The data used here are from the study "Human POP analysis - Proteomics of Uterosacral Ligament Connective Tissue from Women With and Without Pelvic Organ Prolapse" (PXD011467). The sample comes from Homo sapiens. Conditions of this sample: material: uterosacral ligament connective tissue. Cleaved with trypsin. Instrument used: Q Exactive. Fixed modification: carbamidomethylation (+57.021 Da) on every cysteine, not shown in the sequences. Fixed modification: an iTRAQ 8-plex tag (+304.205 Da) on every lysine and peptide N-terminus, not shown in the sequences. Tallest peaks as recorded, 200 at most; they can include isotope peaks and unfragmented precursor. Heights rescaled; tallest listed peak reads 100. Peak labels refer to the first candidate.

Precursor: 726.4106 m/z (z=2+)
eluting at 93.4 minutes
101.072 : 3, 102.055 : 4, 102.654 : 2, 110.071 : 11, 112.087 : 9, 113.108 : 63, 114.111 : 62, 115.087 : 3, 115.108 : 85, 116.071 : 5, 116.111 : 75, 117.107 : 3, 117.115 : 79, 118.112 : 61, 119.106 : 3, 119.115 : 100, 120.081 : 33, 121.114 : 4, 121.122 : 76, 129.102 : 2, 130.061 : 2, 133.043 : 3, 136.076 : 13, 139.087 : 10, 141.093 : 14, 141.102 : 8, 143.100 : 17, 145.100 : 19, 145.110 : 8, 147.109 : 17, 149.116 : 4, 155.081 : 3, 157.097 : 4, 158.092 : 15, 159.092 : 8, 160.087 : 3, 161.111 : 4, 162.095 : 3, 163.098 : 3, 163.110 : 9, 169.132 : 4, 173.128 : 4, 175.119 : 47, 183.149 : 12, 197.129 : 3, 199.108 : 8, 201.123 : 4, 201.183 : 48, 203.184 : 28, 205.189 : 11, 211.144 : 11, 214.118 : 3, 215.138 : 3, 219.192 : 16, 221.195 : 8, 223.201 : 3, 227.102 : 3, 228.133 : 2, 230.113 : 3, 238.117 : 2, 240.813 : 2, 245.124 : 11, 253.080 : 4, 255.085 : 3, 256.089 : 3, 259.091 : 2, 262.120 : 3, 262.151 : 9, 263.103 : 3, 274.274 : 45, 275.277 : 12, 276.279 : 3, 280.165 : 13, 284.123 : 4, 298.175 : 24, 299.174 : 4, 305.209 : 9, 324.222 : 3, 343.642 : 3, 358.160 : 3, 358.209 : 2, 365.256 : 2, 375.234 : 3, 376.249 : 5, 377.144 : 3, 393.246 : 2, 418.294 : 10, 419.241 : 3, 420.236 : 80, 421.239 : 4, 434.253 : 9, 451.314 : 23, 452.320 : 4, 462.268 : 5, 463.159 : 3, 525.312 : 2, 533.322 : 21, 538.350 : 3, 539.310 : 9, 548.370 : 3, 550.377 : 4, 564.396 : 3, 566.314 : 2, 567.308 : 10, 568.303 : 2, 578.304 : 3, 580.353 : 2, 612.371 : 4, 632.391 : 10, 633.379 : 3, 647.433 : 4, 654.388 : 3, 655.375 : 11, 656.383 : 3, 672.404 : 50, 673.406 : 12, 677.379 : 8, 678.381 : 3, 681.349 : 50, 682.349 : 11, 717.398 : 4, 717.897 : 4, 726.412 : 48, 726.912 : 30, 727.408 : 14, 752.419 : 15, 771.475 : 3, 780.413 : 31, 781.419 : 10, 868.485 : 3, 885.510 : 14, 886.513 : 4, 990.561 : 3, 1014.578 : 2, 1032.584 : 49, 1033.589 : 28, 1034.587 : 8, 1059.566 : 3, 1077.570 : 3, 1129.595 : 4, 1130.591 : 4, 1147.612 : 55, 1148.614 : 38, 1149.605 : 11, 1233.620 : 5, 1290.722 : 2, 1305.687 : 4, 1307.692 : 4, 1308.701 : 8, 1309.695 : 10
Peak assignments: y1 at 175.119; y2 at 262.151; y3 at 375.234; y4 at 462.268; y6 at 672.404; y7 at 771.475; y8 at 885.510; y9 at 1032.584; b1 at 420.236; b2 at 567.308; b3 at 681.349; b4 at 780.413; b6 at 990.561; b7 at 1077.570; y1-NH3 at 158.092; y2-NH3 at 245.124; y3-NH3 at 358.209; y6-H2O at 654.388; y6-NH3 at 655.375; y8-NH3 at 868.485; y8-H2O^2 at 434.253; y9-H2O at 1014.578; b7-H2O at 1059.566; a2 at 539.310; a4 at 752.419; precursor-H2O^2 at 717.398; precursor^2 at 726.412; int(PLS-H2O) at 280.165; int(PLS) at 298.175; immonium R-NH3 at 112.087; reporter at 113.108; reporter at 114.111; reporter at 115.108; reporter at 116.111; reporter at 117.107; reporter at 117.115; reporter at 118.112; reporter at 119.106; reporter at 119.115; reporter at 121.114; reporter at 121.122; b1 iso1 at 421.239; y6-NH3 iso1 at 656.383; y6 iso1 at 673.406; b3 iso1 at 682.349; precursor-H2O^2 iso1 at 717.897; precursor^2 iso1 at 726.912; precursor^2 iso2 at 727.408; b4 iso1 at 781.419; y8 iso1 at 886.513; y9 iso1 at 1033.589; y9 iso2 at 1034.587
Candidates, best first: {"DFNVPLSISR": "high, 99%"}
Explained intensity: 62%
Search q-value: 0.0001
Source protein: PDZ and LIM domain protein 7 (PDLIM7, Q9NR12)
Species: Homo sapiens
Residues the ladder does not order: P5-L6